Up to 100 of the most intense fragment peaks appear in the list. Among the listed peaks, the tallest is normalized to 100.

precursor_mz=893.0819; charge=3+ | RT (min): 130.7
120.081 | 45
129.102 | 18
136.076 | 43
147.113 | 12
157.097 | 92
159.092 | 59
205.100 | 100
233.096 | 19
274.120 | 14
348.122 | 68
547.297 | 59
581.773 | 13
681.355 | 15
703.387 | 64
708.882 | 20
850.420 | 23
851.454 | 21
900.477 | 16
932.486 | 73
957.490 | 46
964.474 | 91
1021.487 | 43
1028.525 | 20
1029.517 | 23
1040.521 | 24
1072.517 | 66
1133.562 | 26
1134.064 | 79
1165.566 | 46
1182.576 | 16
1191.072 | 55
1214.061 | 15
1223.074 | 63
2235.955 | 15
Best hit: TMDWSEPRPEWGLAGNM[+15.9949]GVFAGPR
Reliability: probable, 90%
PTMs: oxidation on M17
Calculated mass: 2676.2213 Da
Error: +0.9 ppm
Explained intensity: 75%
Backbone bonds with an ion: 8 of 23
Interpreted peaks: imm(F) at 120.081 | internal-GV-CO at 129.102 | internal-GV at 157.097 | imm(W) at 159.092 | a2 at 205.100 | b2 at 233.096 | internal-WS at 274.120 | b3 at 348.122 | y5 at 547.297 | y7 at 703.387 | y8 at 850.420 | y10-CH4SO at 957.490 | y9 at 964.474 | y10 at 1021.487 | y11-CH4SO at 1028.525 | y20-CH4SO^2 at 1040.521 | y20^2 at 1072.517 | y21-CH4SO^2 at 1133.562 | y21^2 at 1165.566 | y22-CH4SO^2 at 1191.072 | y22-H2O^2 at 1214.061 | y22^2 at 1223.074

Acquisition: The proteins were cleaved with trypsin.